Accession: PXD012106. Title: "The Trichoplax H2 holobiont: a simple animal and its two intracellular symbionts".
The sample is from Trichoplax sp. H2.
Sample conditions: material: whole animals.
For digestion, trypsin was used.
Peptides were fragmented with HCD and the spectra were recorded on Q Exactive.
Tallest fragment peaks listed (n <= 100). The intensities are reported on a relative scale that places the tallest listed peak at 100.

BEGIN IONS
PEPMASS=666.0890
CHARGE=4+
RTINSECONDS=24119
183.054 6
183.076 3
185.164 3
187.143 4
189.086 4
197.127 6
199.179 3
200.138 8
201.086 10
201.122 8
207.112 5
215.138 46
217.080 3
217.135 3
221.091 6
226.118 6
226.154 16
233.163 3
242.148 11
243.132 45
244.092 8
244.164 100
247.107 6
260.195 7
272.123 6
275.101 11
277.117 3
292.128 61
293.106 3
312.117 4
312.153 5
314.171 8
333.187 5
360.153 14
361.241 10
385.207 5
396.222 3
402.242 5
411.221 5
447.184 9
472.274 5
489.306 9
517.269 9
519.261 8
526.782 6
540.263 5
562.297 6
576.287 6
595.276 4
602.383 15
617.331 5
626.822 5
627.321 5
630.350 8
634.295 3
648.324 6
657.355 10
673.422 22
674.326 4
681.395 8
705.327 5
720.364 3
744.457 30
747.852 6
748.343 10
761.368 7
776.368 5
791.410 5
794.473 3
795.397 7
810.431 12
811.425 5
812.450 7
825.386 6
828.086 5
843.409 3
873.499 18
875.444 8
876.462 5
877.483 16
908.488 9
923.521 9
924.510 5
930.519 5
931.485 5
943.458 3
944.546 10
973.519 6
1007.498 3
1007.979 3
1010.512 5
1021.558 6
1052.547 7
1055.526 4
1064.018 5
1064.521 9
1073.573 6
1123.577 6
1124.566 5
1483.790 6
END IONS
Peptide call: YQIESIGNKFDANIHLQSPFDPK 60%
Precursor neutral mass: 2660.327 Da
Marked peaks: {"226.154": "y2-H2O", "244.164": "y2", "275.101": "b2-NH3", "292.128": "b2", "360.153": "int. PFD", "447.184": "int. SPFD", "517.269": "b9(2+)", "648.324": "b11(2+)", "931.485": "y8", "1055.526": "y19-H2O(2+)"}
Probably mixed in: LEAAKPALEEAEAALQTIK (3+, m/z 666.04): b2 243.132, y2 260.195, b3 314.171, y3 361.241, b4 385.207, y5 602.383, y6 673.422, b7 681.395, y7 744.457, b8 794.473, y8 873.499, b9 923.521, y10 1073.573, y14 1483.790